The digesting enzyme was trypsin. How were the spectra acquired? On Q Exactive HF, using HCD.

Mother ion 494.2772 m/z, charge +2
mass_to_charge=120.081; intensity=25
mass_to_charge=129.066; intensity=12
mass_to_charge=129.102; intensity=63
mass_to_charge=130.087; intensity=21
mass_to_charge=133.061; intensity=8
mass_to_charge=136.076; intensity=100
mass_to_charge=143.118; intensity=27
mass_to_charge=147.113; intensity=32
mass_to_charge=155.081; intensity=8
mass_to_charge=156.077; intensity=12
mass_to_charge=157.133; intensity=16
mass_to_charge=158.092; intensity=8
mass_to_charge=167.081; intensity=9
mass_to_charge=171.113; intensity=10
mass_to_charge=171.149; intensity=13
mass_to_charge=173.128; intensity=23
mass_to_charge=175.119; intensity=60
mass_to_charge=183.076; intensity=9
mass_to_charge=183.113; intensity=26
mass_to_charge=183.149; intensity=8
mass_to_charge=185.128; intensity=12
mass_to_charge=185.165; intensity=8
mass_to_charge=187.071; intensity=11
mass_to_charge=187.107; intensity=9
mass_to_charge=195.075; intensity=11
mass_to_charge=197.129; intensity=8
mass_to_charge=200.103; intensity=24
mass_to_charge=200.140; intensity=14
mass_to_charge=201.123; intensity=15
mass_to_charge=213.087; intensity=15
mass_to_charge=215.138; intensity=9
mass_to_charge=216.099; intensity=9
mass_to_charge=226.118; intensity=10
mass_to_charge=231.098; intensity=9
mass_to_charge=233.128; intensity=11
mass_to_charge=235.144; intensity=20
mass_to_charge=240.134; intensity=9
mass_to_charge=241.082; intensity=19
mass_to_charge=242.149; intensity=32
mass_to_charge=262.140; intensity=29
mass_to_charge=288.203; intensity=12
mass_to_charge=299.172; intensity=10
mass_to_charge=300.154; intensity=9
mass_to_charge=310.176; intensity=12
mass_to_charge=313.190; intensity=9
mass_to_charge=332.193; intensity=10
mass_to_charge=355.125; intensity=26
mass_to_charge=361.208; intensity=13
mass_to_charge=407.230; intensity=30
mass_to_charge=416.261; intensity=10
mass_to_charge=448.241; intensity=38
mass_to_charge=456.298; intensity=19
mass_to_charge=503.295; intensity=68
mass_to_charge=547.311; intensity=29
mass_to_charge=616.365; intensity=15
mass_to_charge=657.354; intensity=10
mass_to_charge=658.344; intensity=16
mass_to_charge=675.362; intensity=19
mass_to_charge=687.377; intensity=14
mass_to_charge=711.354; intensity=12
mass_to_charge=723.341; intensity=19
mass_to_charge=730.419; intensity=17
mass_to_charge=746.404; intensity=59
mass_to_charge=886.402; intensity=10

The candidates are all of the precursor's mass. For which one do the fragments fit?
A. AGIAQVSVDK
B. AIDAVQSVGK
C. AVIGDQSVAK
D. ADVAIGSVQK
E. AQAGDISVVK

A, namely AGIAQVSVDK. Matched fragment ions of the b and y series: 10 for A, 3 for B, 2 for C, 2 for D and 2 for E.

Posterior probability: 0.99
Peak labels: [(147.113, "y1+"), (262.140, "y2+"), (361.208, "y3+"), (448.241, "y4+"), (547.311, "y5+"), (675.362, "y6+"), (746.404, "y7+"), (129.066, "b2+"), (242.149, "b3+"), (313.190, "b4+"), (129.102, "y1-H2O+"), (130.087, "y1-NH3+"), (657.354, "y6-H2O+"), (658.344, "y6-NH3+"), (299.172, "int. AQV")]